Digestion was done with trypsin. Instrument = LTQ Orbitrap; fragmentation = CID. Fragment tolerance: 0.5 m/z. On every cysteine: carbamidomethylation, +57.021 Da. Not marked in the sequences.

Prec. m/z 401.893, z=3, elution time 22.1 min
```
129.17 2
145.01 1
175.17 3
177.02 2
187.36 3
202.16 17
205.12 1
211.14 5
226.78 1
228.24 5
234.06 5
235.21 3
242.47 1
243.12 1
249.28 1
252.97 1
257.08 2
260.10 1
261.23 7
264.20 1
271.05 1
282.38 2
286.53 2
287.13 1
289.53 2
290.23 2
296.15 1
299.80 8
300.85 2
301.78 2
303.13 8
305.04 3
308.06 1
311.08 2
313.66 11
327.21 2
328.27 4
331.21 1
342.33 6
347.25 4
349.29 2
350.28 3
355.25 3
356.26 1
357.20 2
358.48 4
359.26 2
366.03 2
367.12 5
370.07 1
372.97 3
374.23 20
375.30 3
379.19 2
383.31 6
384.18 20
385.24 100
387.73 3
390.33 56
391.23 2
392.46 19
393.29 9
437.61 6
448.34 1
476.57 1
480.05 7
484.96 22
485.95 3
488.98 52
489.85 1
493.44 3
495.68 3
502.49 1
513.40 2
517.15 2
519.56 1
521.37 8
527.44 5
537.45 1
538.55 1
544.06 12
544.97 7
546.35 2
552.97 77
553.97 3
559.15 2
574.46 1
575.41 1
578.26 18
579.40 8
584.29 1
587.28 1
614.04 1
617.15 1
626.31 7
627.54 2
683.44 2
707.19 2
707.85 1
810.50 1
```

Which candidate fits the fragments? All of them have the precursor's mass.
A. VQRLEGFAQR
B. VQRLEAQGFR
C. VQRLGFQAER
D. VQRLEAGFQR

Option A: VQRLEGFAQR. Matched b and y ion counts: 18 for A, 13 for B, 9 for C and 13 for D.

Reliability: 99%
Matched peaks: y1 = 175.17; b2 = 228.24; y2 = 303.13; b5++ = 313.66; b6++ = 342.33; b3-NH3 = 367.12; y3 = 374.23; y3 isotope = 375.30; b3 = 384.18; y8++ = 488.98; y4 = 521.37; y9++ = 552.97; y5 = 578.26; y5 isotope = 579.40; b5 = 626.31; b6 = 683.44